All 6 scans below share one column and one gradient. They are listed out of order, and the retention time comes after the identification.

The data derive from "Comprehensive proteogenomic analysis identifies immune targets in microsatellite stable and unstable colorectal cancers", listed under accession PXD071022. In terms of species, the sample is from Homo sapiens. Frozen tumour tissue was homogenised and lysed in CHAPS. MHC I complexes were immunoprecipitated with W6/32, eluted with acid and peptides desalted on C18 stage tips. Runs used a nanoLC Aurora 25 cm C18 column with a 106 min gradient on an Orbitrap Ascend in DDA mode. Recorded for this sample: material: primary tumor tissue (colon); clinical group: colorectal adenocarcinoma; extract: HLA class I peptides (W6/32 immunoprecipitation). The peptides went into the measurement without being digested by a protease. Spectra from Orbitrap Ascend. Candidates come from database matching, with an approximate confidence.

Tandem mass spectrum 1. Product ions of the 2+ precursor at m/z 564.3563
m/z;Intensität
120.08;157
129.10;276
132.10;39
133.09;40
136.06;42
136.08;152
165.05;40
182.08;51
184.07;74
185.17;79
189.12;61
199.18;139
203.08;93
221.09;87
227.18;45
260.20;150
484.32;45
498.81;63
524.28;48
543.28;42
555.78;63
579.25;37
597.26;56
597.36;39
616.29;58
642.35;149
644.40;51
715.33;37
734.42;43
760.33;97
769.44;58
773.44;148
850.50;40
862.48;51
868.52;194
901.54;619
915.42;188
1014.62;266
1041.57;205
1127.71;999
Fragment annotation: 132.10 is y1 +I | 260.20 is y2 +K | 644.40 is y6 | 773.44 is y7 +E | 901.54 is y8 +K | 1014.62 is y9 +L | 227.18 is b2 +IL | 484.32 is b4 +KE | 769.44 is b7 +GDL | 868.52 is b8 +V | 498.81 is b9^2 +K | 850.50 is b8-H2O | 199.18 is a2 | 1127.71 is parent
Proposed sequence: ILKEGDLVKI
Estimated confidence: confident
tR = 70.8 min

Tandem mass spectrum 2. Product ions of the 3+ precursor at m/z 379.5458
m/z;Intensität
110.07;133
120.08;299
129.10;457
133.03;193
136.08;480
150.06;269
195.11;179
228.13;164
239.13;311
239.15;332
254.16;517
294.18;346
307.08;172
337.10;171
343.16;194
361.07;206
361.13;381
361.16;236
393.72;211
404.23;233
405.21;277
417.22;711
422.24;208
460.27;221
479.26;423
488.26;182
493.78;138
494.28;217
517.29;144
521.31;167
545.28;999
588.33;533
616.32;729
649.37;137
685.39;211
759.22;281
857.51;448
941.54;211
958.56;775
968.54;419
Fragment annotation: 294.18 is y2 +KF | 422.24 is y3 +Q | 521.31 is y4 +V | 649.37 is y6 +GA | 254.16 is b2 +RP | 417.22 is b3 +Y | 488.26 is b4 +A | 545.28 is b5 +G | 616.32 is b6 +A | 404.23 is y3-H2O | 405.21 is y3-NH3 | 460.27 is a4 | 517.29 is a5 | 588.33 is a6 | 228.13 is GAV internal | 120.08 is F immonium | 136.08 is Y immonium
Proposed sequence: RPYAGAVQKF
Estimated confidence: confident
tR = 42.1 min

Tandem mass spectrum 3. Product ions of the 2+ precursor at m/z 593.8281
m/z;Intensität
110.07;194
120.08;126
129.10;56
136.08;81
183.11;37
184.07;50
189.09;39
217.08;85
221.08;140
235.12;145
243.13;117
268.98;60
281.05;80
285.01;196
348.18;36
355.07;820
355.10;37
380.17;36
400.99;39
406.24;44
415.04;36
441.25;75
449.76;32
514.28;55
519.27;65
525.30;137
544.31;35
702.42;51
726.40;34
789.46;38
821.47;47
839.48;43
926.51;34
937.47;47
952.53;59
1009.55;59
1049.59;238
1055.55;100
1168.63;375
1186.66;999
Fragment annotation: 348.18 is y3 +SEL | 789.46 is y7 | 952.53 is y8 +Y | 1049.59 is y9 +P | 525.30 is y9^2 | 235.12 is b2 +HP | 726.40 is b6 | 839.48 is b7 +L | 926.51 is b8 +S | 1055.55 is b9 +E | 243.13 is y2-H2O | 380.17 is b3-H2O | 821.47 is b7-H2O | 519.27 is b9-H2O^2 | 702.42 is PYKSIL internal | 110.07 is H immonium | 136.08 is Y immonium
Proposed sequence: HPYKSILSEL
Estimated confidence: confident
tR = 82.8 min

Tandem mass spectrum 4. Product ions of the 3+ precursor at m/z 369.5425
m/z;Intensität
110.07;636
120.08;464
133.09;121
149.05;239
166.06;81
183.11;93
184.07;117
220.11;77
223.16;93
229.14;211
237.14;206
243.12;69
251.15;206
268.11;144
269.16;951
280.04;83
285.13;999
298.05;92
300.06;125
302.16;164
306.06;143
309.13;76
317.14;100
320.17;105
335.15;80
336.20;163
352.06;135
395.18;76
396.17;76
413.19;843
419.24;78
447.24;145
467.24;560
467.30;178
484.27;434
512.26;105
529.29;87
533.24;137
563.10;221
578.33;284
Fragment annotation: 269.16 is y2 +HL | 467.30 is y4 +VV | 285.13 is b2 +FH | 413.19 is b3 +Q | 512.26 is b4 +V | 251.15 is y2-H2O | 578.33 is y5-NH3 | 395.18 is b3-H2O | 396.17 is b3-NH3 | 484.27 is a4 | 237.14 is VH internal | 336.20 is VVH internal | 110.07 is H immonium | 120.08 is F immonium
Proposed sequence: FHQVQVVHL
Estimated confidence: confident
tR = 62.7 min

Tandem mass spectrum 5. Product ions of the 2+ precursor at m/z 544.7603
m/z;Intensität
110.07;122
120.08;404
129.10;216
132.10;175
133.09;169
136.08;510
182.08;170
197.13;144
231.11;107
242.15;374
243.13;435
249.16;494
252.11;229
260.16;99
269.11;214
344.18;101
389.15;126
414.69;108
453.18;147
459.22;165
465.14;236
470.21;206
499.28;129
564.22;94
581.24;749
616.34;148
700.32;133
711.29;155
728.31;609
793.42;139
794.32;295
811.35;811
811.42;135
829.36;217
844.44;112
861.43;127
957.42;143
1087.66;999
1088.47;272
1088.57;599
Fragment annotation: 132.10 is y1 +L | 260.16 is y2 +Q | 252.11 is b2 +NH | 453.18 is b4 +SN | 581.24 is b5 +Q | 728.31 is b6 +F | 829.36 is b7 +T | 957.42 is b8 +Q | 242.15 is y2-H2O | 243.13 is y2-NH3 | 344.18 is y3-NH3 | 564.22 is b5-NH3 | 711.29 is b6-NH3 | 811.35 is b7-H2O | 470.21 is b8-H2O^2 | 700.32 is a6 | 110.07 is H immonium | 120.08 is F immonium
Proposed sequence: NHSNQFTQL
Estimated confidence: confident
tR = 50.7 min

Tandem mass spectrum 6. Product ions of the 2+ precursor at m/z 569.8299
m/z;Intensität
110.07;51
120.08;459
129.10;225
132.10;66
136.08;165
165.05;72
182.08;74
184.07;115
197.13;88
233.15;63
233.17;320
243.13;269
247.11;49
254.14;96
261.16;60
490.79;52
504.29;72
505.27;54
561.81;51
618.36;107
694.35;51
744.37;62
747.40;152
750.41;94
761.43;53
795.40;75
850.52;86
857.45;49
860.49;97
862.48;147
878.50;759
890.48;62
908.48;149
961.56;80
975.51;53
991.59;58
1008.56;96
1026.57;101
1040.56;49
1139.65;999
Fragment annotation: 132.10 is y1 +I | 750.41 is y6 | 991.59 is y8 +LK | 261.16 is b2 +FL | 504.29 is b4 +KD | 878.50 is b7 +KFV | 243.13 is y2-H2O | 761.43 is b6-H2O | 860.49 is b7-H2O | 233.17 is a2 | 850.52 is a7 | 120.08 is F immonium
Proposed sequence: FLKDKFVEI
Estimated confidence: confident
tR = 78.2 min